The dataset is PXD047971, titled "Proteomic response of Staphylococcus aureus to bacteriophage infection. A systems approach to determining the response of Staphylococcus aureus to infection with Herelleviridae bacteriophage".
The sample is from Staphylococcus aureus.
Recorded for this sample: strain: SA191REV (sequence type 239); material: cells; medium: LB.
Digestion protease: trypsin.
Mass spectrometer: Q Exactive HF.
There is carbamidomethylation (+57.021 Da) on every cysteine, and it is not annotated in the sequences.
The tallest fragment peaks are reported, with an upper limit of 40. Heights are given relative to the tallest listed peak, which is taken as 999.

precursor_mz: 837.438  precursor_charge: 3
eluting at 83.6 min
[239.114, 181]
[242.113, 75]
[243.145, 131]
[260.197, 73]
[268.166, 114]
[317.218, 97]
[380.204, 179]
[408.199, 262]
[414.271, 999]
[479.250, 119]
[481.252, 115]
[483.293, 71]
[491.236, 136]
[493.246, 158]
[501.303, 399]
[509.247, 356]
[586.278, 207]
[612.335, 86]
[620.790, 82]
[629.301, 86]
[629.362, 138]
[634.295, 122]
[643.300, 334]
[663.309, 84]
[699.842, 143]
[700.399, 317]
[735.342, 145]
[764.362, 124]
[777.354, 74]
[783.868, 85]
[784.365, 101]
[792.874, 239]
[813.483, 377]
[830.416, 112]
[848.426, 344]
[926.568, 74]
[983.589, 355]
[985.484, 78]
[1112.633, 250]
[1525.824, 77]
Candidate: GGGVHTPELHADNLEGILAQSPGLK
Conf.: near certain, 99%
Elemental formula: C109H176N32O36
Calculated monoisotopic mass: 2509.2925 Da
Intensity explained: 93%
Cleavages seen: 17 of 24
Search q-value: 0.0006
Neutral mass: 2509.292 Da
Termini: one end was not made by the enzyme
Explained peaks:
[239.114, 181] internal HT
[242.113, 75] internal SPG
[243.145, 131] ?
[260.197, 73] y2
[268.166, 114] internal PGL
[317.218, 97] y3
[380.204, 179] a5
[408.199, 262] b5
[414.271, 999] y4
[479.250, 119] ?
[481.252, 115] a6
[483.293, 71] y5-H2O
[491.236, 136] b6-H2O
[493.246, 158] b10²⁺
[501.303, 399] y5
[509.247, 356] b6
[586.278, 207] b12²⁺
[612.335, 86] y6-NH3
[620.790, 82] ?
[629.301, 86] ?
[629.362, 138] y6
[634.295, 122] b13-H2O²⁺
[643.300, 334] b13²⁺
[663.309, 84] internal PELHAD
[699.842, 143] b14²⁺
[700.399, 317] y7
[735.342, 145] b8
[764.362, 124] b15²⁺
[777.354, 74] ?
[783.868, 85] b16-H2O²⁺
[784.365, 101] b16-NH3²⁺
[792.874, 239] b16²⁺
[813.483, 377] y8
[830.416, 112] b9-H2O
[848.426, 344] b9
[926.568, 74] y9
[983.589, 355] y10
[985.484, 78] b10
[1112.633, 250] y11
[1525.824, 77] y15